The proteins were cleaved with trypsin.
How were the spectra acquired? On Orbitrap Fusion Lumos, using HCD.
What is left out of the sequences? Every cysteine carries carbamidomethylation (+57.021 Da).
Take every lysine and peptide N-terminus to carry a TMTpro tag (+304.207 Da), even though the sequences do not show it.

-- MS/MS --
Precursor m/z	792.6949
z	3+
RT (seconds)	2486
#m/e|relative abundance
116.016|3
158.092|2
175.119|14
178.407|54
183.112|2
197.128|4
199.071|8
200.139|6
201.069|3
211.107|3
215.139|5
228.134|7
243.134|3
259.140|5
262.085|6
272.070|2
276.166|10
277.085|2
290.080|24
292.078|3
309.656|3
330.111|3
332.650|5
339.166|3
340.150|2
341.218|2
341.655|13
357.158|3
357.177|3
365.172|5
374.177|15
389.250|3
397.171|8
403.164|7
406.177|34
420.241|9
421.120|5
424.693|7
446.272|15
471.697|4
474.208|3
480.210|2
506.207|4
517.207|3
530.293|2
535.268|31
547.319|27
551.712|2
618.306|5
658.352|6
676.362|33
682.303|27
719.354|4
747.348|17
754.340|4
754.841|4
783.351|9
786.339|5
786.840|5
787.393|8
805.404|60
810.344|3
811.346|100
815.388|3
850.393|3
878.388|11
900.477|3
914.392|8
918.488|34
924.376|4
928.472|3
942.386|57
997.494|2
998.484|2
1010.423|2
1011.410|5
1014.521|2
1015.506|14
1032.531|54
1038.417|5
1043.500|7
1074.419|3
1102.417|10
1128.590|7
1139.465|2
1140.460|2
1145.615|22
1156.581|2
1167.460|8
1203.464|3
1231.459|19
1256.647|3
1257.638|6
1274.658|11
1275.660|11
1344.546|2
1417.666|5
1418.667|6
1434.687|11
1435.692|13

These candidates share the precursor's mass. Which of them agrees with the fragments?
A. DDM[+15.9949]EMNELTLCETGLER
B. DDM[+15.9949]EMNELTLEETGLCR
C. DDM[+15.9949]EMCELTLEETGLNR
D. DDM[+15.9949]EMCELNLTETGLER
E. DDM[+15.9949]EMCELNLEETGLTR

Option E: DDM[+15.9949]EMCELNLEETGLTR. The counts of b and y ions that match are 7 for A, 7 for B, 13 for C, 15 for D and 20 for E.

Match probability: 0.99
Marked peaks: 175.119 y1, 276.166 y2, 389.250 y3, 446.272 y4, 547.319 y5, 676.362 y6, 805.404 y7, 918.488 y8, 1032.531 y9, 1145.615 y10, 1274.658 y11, 1434.687 y12, 420.241 b1, 535.268 b2, 682.303 b3, 811.346 b4, 942.386 b5, 1102.417 b6, 1231.459 b7, 1344.546 b8, 158.092 y1-NH3, 259.140 y2-NH3, 530.293 y5-NH3, 658.352 y6-H2O, 787.393 y7-H2O, 900.477 y8-H2O, 1014.521 y9-H2O, 1015.506 y9-NH3, 1128.590 y10-NH3, 1256.647 y11-H2O, 1257.638 y11-NH3, 1417.666 y12-NH3, 618.306 b3-CH4SO, 747.348 b4-CH4SO, 878.388 b5-CH4SO, 924.376 b5-H2O, 1038.417 b6-CH4SO, 1167.460 b7-CH4SO, 783.351 a4, 914.392 a5, 1074.419 a6, 1203.464 a7, 197.128 internal LT-H2O, 200.139 internal LN-CO, 215.139 internal LT, 228.134 internal LN, 243.134 internal EL, 262.085 internal CE-CO, 272.070 internal CE-H2O, 277.085 internal M[+15.9949]E, 290.080 internal CE, 292.078 internal MC, 339.166 internal ELN-H2O, 341.218 internal LNL, 357.177 internal ELN, 403.164 internal CEL, 421.120 internal EMC, 517.207 internal CELN, 1275.660 y11 M+1, 1418.667 y12-NH3 M+1, 1435.692 y12 M+1